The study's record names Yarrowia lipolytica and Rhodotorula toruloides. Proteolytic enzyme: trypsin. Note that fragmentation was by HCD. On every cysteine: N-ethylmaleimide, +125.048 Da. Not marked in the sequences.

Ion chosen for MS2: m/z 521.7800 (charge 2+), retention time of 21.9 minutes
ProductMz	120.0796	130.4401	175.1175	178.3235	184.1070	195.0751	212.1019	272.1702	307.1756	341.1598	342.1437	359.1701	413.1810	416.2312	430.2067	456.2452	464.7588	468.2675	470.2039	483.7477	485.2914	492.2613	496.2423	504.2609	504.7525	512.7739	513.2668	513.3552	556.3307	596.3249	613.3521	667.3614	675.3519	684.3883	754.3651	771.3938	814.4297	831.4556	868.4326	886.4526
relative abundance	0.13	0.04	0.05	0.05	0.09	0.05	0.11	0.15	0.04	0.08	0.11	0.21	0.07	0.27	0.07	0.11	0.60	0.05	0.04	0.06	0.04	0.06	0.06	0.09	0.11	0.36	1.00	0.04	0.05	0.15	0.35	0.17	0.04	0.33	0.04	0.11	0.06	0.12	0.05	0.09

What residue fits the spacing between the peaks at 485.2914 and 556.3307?
Difference 71.0393, in line with alanine (A) (residue mass 71.0371).

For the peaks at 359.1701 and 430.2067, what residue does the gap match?
The spacing of 71.0366 matches alanine (A), whose residue mass is 71.0371.

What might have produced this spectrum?
NPFAGAGRPR
Confidence: secure, 99%

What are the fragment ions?
120.0796 (F immonium), 175.1175 (y1), 184.1070 (a2), 195.0751 (b2-NH3), 212.1019 (b2), 272.1702 (y2), 307.1756 (y6++), 341.1598 (b3-H2O), 342.1437 (b3-NH3), 359.1701 (b3), 413.1810 (b4-NH3), 416.2312 (y8++), 430.2067 (b4), 456.2452 (y9-NH3++), 464.7588 (y9++), 468.2675 (y4-NH3), 470.2039 (b5-NH3), 485.2914 (y4), 512.7739 (parent-H2O++), 513.2668 (parent-NH3++), 556.3307 (y5), 596.3249 (y6-NH3), 613.3521 (y6), 667.3614 (y7-NH3), 684.3883 (y7), 754.3651 (b8-NH3), 771.3938 (b8), 814.4297 (y8-NH3), 831.4556 (y8), 868.4326 (b9)

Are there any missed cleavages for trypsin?
Missed sites: 0.

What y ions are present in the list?
y1, y2, y4, y5, y6, y7, y8 and y9.